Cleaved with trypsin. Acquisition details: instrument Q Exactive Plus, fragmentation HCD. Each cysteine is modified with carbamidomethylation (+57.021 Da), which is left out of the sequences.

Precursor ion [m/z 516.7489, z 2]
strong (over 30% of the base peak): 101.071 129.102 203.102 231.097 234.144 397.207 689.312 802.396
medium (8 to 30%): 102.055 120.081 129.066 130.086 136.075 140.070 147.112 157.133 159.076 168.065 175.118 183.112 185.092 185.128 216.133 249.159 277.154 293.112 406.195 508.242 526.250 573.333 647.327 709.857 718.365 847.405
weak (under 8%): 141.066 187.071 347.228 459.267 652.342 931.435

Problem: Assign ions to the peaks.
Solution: imm. E at 102.055, y1-18 at 129.102, y1-17 at 130.086, imm. Y at 136.075, y1 at 147.112, a2 at 203.102, y2-18 at 216.133, b2 at 231.097, y2 at 234.144, IY-28 internal at 249.159, IY internal at 277.154, YE internal at 293.112, y3 at 397.207, EIY internal at 406.195, y4-18 at 508.242, y4 at 526.250, y5 at 689.312, y6 at 802.396, y7 at 931.435

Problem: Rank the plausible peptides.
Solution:
  TEIYEYSK, probability 99%

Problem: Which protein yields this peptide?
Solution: Protein transport protein sec16 (AXG93_2490s1400, A0A176W5R0), residues 1166 to 1173.

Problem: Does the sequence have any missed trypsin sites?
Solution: No, none.

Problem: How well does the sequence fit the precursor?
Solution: Theory gives m/z 516.7478; the error is then +2.0 ppm.

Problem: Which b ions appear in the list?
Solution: b2.